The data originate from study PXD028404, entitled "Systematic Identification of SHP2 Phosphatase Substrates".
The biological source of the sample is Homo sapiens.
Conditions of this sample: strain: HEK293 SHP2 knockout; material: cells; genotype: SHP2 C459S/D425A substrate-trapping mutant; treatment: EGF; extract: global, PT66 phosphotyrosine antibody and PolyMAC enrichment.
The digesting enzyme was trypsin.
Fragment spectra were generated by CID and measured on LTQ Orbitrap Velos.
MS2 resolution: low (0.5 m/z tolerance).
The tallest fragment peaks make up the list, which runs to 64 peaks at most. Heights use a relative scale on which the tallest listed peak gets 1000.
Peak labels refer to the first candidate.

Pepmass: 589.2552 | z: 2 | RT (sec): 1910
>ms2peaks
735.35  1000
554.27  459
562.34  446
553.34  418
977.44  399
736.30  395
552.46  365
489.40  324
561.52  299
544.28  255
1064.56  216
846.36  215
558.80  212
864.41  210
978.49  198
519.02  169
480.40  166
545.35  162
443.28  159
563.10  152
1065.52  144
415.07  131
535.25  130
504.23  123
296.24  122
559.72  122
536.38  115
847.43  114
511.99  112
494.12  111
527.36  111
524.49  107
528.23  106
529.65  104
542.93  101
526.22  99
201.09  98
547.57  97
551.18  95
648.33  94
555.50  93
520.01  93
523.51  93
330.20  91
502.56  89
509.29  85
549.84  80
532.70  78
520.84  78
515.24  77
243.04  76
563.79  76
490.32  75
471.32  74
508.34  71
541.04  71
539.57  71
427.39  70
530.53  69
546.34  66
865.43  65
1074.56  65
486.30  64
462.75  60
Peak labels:
  201.09 b2
  296.24 b3-H2O
  443.28 b4
  489.40 y7²⁺
  532.70 y8²⁺
  648.33 y4
  735.35 y5
  736.30 y5 iso1
  846.36 y6-H2O
  847.43 y6-H2O iso1
  864.41 y6
  865.43 y6 iso1
  977.44 y7
  978.49 y7 iso1
  1064.56 y8
  1065.52 y8 iso1
Ranking:
1. ISLESEY[+79.9663]EK: very strong
Formula: C48H77N10O22P; Calculated mass: 1176.4952 Da; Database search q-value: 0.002; Residues whose order the peaks leave open: E6-K9